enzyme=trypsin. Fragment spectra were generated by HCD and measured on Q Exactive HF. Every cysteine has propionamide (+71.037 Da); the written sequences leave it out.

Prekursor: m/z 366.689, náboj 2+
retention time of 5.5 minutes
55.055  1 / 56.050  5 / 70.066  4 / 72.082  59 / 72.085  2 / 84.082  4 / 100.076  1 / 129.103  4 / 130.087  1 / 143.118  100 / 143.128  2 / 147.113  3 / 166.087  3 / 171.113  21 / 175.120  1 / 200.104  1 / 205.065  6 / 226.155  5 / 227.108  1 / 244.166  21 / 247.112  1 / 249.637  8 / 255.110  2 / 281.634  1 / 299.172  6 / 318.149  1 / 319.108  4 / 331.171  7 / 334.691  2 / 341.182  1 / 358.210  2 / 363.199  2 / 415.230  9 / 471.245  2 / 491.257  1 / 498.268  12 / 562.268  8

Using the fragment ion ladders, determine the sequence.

A precursor at m/z 366.689 with charge 2+ means a neutral mass of 731.363 Da.

y-ion ladder, read starting at the C-terminus, from H2O plus a proton (19.018):
y1 147.113: +128.095 = K
y2 244.166: +97.053 = P
y3 358.210: +114.044 = N
y4 415.230: +57.020 = G
y5 562.268: +147.038 = M(+15.99)
Taking the last y ion from MH+ leaves 170.10 = a gap that could be A + V, or G + L/I

The b series is read from the N-terminus and starts from a proton (1.007):
b2 171.113: +170.106 = a gap that could be A + V, or G + L/I
b3 318.149: +147.036 = M(+15.99)

What the steps support is [gap 170.106]M[Oxidation]GNPK; they leave the rest open.

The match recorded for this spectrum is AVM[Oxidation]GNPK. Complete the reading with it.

- AV: calculated 170.106, observed 170.106
Total: 731.364 Da calculated, 731.363 Da from the precursor.

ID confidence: 0.99
Annotated peaks:
- 147.113: y1
- 244.166: y2
- 358.210: y3
- 415.230: y4
- 562.268: y5
- 281.634: y5^2+
- 331.171: y6^2+
- 171.113: b2
- 318.149: b3
- 129.103: y1-H2O
- 130.087: y1-NH3
- 226.155: y2-H2O
- 341.182: y3-NH3
- 498.268: y5-CH4SO
- 249.637: y5-CH4SO^2+
- 299.172: y6-CH4SO^2+
- 143.118: a2
- 334.691: p-CH4SO^2+
- 205.065: int M[Oxidation]G
- 247.112: int VM[Oxidation]
- 319.108: int M[Oxidation]GN
- 70.066: immonium P
- 72.082: immonium V
- 84.082: immonium K-NH3